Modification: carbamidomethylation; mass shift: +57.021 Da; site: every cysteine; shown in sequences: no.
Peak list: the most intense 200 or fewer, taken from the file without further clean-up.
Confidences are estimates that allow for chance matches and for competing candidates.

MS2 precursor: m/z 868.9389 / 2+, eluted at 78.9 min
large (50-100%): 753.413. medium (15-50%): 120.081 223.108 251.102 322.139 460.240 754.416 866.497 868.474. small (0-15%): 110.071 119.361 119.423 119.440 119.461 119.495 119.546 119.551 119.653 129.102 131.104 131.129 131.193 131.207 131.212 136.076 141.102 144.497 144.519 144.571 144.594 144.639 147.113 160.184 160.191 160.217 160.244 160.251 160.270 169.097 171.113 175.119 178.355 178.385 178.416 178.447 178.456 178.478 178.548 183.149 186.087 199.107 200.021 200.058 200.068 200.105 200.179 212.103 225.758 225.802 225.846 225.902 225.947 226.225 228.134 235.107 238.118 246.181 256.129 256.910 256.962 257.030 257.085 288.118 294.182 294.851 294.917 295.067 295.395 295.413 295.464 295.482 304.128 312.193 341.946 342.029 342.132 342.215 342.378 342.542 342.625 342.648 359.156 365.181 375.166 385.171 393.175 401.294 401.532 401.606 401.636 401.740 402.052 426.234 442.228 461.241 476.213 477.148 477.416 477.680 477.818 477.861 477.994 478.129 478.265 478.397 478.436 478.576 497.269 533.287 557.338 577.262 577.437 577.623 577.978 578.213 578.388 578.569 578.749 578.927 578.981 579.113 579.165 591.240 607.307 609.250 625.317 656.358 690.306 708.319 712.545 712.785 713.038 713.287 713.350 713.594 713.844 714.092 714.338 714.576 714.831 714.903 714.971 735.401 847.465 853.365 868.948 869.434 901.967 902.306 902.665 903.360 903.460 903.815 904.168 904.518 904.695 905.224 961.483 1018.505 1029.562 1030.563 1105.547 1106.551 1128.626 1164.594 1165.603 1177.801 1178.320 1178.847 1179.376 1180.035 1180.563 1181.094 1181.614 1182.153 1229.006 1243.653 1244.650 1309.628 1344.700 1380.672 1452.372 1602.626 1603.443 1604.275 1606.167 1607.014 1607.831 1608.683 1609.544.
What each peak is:
| m/z | ion |
|---|---|
| 753.413 | y7 |
| 460.240 | y4 |
| 322.139 | b3 |
| 754.416 | y7 13C |
| 251.102 | b2 |
| 223.108 | a2 |
| 866.497 | y8 |
| 1029.562 | y9 |
| 294.182 | PPV internal |
| 607.307 | PPVPTD internal |
| 690.306 | b7-H2O |
| 591.240 | b6-H2O |
| 147.113 | y1 |
| 129.102 | y1-H2O |
| 461.241 | y4 13C |
| 136.076 | immonium Y |
| 1344.700 | y12 |
| 1128.626 | y10 |
| 442.228 | y4-H2O |
| 365.181 | a4 |
| 359.156 | AATD internal |
| 1030.563 | y9 13C |
| 1243.653 | y11 |
| 853.365 | b8-H2O |
| 393.175 | b4 |
| 1244.650 | y11 13C |
| 375.166 | b4-H2O |
| 609.250 | b6 |
| 476.213 | b5-H2O |
| 304.128 | b3-H2O |
| 735.401 | y7-H2O |
| 708.319 | b7 |
| 656.358 | y6 |
| 288.118 | ATD internal |
Sequences that fit:
1. SYAATDVYLPPVPTDK (confidence 99%)
Elemental formula: C80H121N17O26
Calculated mass: 1735.8669 Da
Error: -2.1 ppm
Share of listed intensity explained: 33%
Cleavages seen: 11 of 15
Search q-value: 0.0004
Neutral mass: 1735.863 Da
Residues the ladder does not order: S1-Y2, P11-V12, P13-D15

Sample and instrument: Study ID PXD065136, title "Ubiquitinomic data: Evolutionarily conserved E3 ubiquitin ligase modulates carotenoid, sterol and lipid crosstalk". Organism: Phaffia rhodozyma. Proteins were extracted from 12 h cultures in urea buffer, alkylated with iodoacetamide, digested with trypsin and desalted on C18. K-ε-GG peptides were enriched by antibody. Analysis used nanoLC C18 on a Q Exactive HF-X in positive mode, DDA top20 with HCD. Protein digestion was performed with trypsin. Acquired on Q Exactive HF-X with HCD.